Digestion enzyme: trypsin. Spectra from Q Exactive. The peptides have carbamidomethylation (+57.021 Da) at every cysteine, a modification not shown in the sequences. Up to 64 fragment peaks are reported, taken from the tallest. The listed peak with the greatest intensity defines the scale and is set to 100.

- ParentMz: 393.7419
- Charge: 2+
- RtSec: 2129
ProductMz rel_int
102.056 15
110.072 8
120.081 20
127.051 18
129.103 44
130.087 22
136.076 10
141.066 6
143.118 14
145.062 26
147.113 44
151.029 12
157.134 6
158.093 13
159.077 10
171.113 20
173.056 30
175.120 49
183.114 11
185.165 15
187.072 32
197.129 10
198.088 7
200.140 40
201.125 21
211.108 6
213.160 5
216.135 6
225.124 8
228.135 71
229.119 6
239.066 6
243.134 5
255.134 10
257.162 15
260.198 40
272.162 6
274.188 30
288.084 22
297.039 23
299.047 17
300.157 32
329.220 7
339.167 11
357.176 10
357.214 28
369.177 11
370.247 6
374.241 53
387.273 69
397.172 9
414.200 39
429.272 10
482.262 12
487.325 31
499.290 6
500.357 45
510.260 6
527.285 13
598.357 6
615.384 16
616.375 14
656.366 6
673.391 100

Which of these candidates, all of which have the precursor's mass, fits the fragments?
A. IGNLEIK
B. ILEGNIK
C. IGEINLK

Option: C; peptide: IGEINLK. The number of matched b and y ions is 6 for A, 6 for B and 9 for C.

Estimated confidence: very strong
What each peak is: y6 at 673.391; y3 at 374.241; y1-H2O at 129.103; y1 at 147.113; y2 at 260.198; int(GEIN) at 414.200; b3 at 300.157; y4 at 487.325; y3-NH3 at 357.214; y1-NH3 at 130.087; b2 at 171.113; E immonium at 102.056; a2 at 143.118; y5 at 616.375; b5 at 527.285; int(EIN-H2O) at 339.167; int(EIN) at 357.176; b5-NH3 at 510.260; a3 at 272.162; y6-NH3 at 656.366; y5-H2O at 598.357; a5 at 499.290
Looks chimeric with: DGDILVR, 2+, precursor 394.22. Ions: b2 at 173.056; y1 at 175.120; y2 at 274.188; b3 at 288.084; y3 at 387.273; y4 at 500.357; y5 at 615.384